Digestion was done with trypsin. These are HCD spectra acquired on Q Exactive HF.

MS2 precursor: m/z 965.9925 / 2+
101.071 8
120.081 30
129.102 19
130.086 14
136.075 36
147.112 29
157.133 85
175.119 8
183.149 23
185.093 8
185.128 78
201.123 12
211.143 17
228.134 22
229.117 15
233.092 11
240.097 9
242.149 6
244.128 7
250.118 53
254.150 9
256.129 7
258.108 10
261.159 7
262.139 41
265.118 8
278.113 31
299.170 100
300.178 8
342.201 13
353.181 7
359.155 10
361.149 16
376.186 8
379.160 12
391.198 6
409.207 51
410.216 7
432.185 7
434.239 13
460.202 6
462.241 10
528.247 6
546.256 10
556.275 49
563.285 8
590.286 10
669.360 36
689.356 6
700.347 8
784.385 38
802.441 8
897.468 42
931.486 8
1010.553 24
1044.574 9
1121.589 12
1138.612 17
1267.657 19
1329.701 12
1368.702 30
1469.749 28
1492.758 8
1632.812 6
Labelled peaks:
| m/z | ion |
|---|---|
| 101.071 | imm(Q) |
| 120.081 | imm(F) |
| 129.102 | y1-H2O |
| 130.086 | y1-NH3 |
| 136.075 | imm(Y) |
| 147.112 | y1 |
| 157.133 | a2 |
| 185.128 | b2 |
| 201.123 | internal LD-CO |
| 228.134 | internal LN |
| 229.117 | internal LD |
| 240.097 | internal EQ-H2O |
| 242.149 | internal QI |
| 244.128 | y2-H2O |
| 250.118 | internal NY-CO |
| 258.108 | internal EQ |
| 261.159 | internal LF |
| 262.139 | y2 |
| 265.118 | internal YT |
| 278.113 | internal NY |
| 299.170 | b3 |
| 342.201 | internal ILD |
| 359.155 | internal TEQ |
| 361.149 | internal NYT-H2O |
| 376.186 | internal DLF |
| 379.160 | internal NYT |
| 391.198 | y3-H2O |
| 409.207 | y3 |
| 460.202 | internal TTEQ |
| 546.256 | b5-NH3 |
| 556.275 | y4 |
| 563.285 | b5 |
| 669.360 | y5 |
| 784.385 | y6 |
| 897.468 | y7 |
| 1010.553 | y8 |
| 1121.589 | y9-NH3 |
| 1138.612 | y9 |
| 1267.657 | y10 |
| 1368.702 | y11 |
| 1469.749 | y12 |
| 1632.812 | y13 |
Assignment: ALNYTTEQILDLFFDK (confidence 99%)
Modifications: none | Bonds covered: 14 of 15 | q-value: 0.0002 | Neutral mass: 1929.970 Da | Order taken from the database: A1-L2